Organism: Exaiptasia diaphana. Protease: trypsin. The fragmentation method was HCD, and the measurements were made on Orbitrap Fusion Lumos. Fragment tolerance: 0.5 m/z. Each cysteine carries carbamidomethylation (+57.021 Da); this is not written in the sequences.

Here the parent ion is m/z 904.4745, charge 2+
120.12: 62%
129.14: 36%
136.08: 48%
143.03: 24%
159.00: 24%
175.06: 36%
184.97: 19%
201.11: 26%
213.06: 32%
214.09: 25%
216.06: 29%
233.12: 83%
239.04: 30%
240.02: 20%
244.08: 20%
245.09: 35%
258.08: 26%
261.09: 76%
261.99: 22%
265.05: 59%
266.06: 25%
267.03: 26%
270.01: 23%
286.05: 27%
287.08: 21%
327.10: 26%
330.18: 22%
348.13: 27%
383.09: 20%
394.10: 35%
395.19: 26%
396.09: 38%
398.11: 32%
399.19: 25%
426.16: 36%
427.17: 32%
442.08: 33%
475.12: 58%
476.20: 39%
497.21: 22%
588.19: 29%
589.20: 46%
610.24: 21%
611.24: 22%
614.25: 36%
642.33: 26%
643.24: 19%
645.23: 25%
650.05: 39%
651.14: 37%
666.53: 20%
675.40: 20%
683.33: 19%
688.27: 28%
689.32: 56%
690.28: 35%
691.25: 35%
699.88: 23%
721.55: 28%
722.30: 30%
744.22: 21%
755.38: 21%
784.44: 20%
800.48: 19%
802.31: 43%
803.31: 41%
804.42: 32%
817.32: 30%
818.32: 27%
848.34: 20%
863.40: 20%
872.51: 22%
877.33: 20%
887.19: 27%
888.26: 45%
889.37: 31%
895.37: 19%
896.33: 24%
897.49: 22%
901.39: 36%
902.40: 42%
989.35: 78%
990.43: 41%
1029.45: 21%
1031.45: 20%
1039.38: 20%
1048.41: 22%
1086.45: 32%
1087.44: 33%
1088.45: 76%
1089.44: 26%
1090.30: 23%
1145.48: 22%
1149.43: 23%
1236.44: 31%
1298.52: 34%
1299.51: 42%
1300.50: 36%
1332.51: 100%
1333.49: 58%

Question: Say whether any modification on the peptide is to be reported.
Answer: No, none.

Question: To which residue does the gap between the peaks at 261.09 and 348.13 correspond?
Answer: Subtraction gives 87.04, which matches the residue mass of serine (S) (87.03).

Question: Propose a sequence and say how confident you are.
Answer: FLSQPFVTAEVFTGHK
Estimated confidence: 0.99
Other candidates: none close

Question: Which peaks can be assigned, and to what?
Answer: 442.08 (y4), 589.20 (y5), 688.27 (y6), 817.32 (y7), 888.26 (y8), 989.35 (y9), 1088.45 (y10), 1332.51 (y12), 261.09 (b2), 348.13 (b3), 267.03 (y2-NH3), 802.31 (b7-NH3), 902.40 (b8-H2O), 233.12 (a2), 895.37 (prec-H2O^2+), 889.37 (y8 13C), 990.43 (y9 13C), 1089.44 (y10 13C), 1333.49 (y12 13C)

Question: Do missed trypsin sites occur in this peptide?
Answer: Missed sites: 0.

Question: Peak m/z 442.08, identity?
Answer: For m/z 442.08, the assignment is y4: the last 4 residues (TGHK), charge 1+.